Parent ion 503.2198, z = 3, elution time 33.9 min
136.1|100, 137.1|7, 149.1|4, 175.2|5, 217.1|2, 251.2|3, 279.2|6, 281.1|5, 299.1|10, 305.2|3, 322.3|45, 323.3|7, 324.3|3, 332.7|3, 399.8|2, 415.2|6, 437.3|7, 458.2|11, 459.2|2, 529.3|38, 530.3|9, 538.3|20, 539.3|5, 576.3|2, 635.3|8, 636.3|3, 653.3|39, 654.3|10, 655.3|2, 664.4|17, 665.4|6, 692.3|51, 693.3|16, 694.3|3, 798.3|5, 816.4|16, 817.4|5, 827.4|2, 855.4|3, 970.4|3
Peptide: DRGEAYYDTDFR
Certainty: 99%
Other possibilities: none in contention
Elemental formula: C65H90N18O24
Theoretical neutral mass: 1506.6375 Da
Intensity explained: 85%
Cleavages seen: 8 of 11
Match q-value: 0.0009
Observed mass: 1506.638 Da
Order not shown by the fragments: D1-E4
Peak identities:
136.1|100 immonium Y, 137.1|7 n/a, 149.1|4 n/a, 175.2|5 y_1, 217.1|2 n/a, 251.2|3 n/a, 279.2|6 n/a, 281.1|5 n/a, 299.1|10 n/a, 305.2|3 y_2-NH3, 322.3|45 y_2, 323.3|7 n/a, 324.3|3 n/a, 332.7|3 n/a, 399.8|2 y_6-H2O^2+, 415.2|6 n/a, 437.3|7 y_3, 458.2|11 b_4, 459.2|2 b_4 M+1, 529.3|38 b_5, 530.3|9 b_5 M+1, 538.3|20 y_4, 539.3|5 y_4 M+1, 576.3|2 n/a, 635.3|8 y_5-H2O, 636.3|3 y_5-H2O M+1, 653.3|39 y_5, 654.3|10 y_5 M+1, 655.3|2 n/a, 664.4|17 a_6, 665.4|6 n/a, 692.3|51 b_6, 693.3|16 b_6 M+1, 694.3|3 n/a, 798.3|5 n/a, 816.4|16 y_6, 817.4|5 y_6 M+1, 827.4|2 n/a, 855.4|3 b_7, 970.4|3 b_8

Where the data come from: The sample was sourced from Mus musculus. Digestion: trypsin. Mass spectrometer: LTQ Orbitrap. Fragmentation method: HCD. Fragment tolerance: 0.5 m/z.